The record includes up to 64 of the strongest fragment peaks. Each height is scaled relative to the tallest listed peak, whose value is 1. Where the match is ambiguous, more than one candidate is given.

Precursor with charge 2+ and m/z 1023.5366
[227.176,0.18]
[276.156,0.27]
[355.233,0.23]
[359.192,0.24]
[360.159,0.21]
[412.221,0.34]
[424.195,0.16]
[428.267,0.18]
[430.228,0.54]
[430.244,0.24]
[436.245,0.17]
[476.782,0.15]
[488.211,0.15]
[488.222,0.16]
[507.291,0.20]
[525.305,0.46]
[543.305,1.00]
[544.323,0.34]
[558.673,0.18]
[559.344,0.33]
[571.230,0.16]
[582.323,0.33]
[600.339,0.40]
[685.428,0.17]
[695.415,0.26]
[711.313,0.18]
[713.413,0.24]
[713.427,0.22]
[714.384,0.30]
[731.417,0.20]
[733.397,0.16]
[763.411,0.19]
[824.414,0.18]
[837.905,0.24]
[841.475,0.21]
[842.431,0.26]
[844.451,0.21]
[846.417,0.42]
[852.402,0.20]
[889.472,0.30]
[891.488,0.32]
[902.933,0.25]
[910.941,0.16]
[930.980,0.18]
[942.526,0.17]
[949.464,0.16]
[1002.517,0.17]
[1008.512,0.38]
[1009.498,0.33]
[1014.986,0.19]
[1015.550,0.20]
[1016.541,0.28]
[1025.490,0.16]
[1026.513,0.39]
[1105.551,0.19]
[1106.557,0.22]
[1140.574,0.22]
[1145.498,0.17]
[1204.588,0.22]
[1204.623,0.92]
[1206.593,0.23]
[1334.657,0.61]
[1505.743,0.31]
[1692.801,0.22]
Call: LLQPDFQPVC(pam)ASQLYPR
Confidence: fairly confident
Other candidates: none close
Chemical formula: C93H144N24O26S
Theoretical neutral mass: 2045.0404 Da
Mass error: +8.9 ppm
Bond coverage: 6 of 16
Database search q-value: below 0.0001
Protein match: Dynactin subunit 4 (DCTN4, Q9UJW0)
Protein positions: 249-265
Taxon: Homo sapiens
Peak annotations: 227.176 b2; 355.233 b3; 714.384 b6; 763.411 y6; 824.414 b7-H2O; 837.905 y14-NH3++; 842.431 b7; 846.417 y14++; 1008.512 y8; 1204.623 y10
Another precursor seems to contribute: LGSTAIGIQTSEGVC(pam)LAVEK/2 at m/z 1024.04, with 276.156 y2; 359.192 b4; 430.228 b5; 559.344 y5; 600.339 b7; 733.397 y6; 841.475 b9; 942.526 b10; 1105.551 y10; 1334.657 y12

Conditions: Organism(s): Homo sapiens. Conditions of this sample: material: cerebral cortex; clinical group: Alzheimer disease; extract: sarkosyl-insoluble fraction. Peptides were produced with trypsin as the protease. The experiment used timsTOF Pro as its mass spectrometer.